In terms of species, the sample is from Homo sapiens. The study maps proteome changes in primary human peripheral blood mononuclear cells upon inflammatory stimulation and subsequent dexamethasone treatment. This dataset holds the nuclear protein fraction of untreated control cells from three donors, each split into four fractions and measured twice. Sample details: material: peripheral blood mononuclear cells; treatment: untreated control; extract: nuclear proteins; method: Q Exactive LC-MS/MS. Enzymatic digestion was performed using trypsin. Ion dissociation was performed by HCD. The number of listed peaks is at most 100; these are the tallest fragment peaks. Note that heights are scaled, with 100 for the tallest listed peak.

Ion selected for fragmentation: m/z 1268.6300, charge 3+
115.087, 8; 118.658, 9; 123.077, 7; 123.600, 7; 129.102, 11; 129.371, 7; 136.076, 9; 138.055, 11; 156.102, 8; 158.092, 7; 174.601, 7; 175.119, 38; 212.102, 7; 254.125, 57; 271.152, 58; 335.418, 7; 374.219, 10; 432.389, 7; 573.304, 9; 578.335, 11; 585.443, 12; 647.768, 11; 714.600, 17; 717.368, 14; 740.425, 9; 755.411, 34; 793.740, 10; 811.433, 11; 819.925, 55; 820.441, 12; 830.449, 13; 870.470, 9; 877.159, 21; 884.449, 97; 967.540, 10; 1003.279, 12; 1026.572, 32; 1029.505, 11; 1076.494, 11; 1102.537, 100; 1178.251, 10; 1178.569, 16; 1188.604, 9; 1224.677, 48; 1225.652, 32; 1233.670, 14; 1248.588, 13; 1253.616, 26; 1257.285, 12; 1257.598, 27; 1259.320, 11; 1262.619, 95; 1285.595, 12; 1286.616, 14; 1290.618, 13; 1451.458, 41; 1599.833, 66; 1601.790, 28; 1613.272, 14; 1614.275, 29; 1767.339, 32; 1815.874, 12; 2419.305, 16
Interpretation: NRPPLPAGTNSKGPPDFSSDEEREPTPVLGSGAAAAGR selected as M+1 (0.90)
Modifications: none; Elemental formula: C161H256N50O57; Monoisotopic mass: 3801.8670 Da; Organism: Homo sapiens
Annotated peaks: 1102.537: y22++, 884.449: y18++, 1262.619: precursor-NH3+++, 1599.833: b16, 271.152: b2, 254.125: b2-NH3, 819.925: y17++, 1224.677: y14, 175.119: y1, 755.411: y16++, 1026.572: y12, 1233.670: b12, 717.368: y9, 1613.272: y33++, 1248.588: y25-NH3++, 830.449: y10, 1285.595: y26++, 811.433: y17-NH3++, 578.335: b5, 1178.251: y36+++, 374.219: y4, 573.304: y7, 158.092: y1-NH3